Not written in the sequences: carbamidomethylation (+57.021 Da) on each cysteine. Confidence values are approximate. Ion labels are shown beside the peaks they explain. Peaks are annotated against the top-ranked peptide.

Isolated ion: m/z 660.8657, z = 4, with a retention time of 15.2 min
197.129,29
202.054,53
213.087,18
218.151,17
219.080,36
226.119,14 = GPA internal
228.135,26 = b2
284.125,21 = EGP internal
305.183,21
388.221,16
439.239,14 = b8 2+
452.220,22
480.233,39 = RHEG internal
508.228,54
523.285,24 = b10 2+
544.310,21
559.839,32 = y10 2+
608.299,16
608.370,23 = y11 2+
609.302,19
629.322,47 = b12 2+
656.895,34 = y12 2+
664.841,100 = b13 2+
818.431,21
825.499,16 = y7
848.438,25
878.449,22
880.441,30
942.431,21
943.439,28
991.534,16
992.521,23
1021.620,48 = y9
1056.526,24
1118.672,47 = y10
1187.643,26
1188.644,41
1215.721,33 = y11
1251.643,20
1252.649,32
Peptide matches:
1. VQAVRHEGPAPDAPPPPVISRPQPK (90%)
Mods: none; Formula: C118H190N36O33; Monoisotopic mass: 2639.4296 Da; Mass error: +1.5 ppm; Share of listed intensity explained: 44%; Cleavages seen: 9 of 24; Source protein: Protein translocase subunit SecA (secA, A0A0K2G7Q5); Organism: Nitrospira moscoviensis; Precursor neutral mass: 2639.434 Da

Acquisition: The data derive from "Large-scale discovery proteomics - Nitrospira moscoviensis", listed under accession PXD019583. The sample was obtained from Nitrospira moscoviensis. Sample conditions: strain: M-1; genome: NZ_CP011801.1; material: cells; medium: NOB mineral salts medium with nitrite; setting: membrane bioreactor, steady state; extract: membrane protein fraction (DDM solubilised). Proteins were proteolysed with trypsin. Measurements were performed with Q Exactive as the instrument.